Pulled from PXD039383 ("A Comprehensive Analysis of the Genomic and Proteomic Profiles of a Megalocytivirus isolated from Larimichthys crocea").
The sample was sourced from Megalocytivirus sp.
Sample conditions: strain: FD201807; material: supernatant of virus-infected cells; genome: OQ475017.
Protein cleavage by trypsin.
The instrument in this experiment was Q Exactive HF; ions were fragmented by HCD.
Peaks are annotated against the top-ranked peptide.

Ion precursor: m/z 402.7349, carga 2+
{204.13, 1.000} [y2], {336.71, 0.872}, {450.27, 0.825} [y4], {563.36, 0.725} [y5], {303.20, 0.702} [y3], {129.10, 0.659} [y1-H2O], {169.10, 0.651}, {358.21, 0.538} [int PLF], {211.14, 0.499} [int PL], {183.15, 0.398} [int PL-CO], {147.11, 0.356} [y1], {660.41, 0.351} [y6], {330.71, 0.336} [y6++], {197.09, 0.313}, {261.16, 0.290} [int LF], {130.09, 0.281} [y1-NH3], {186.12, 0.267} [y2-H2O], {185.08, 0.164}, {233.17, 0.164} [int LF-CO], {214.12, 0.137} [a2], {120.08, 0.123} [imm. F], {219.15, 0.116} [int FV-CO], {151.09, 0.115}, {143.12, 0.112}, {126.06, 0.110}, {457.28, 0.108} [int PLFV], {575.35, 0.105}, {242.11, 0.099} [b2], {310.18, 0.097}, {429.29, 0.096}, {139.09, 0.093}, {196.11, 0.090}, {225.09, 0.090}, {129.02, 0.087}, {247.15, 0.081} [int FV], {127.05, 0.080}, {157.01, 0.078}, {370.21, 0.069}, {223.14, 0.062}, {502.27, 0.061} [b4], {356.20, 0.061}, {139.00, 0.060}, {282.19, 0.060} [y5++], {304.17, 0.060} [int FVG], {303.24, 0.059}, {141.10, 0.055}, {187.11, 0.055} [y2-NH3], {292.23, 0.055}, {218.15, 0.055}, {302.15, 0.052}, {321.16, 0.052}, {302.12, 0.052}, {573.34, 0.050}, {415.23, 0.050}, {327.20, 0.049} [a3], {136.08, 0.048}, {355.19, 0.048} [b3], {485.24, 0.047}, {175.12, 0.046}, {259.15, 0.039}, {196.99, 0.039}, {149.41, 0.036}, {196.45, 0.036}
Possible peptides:
1) [Carbamidomethyl]-SPLFVGK (fairly confident)
Monoisotopic mass: 803.4541 Da
Mass error: +1.4 ppm
Bonds covered: 6 of 6
From protein: Alpha-1-antiproteinase (SERPINA1, P34955)
Residues: 403-409
Residues the ladder does not order: none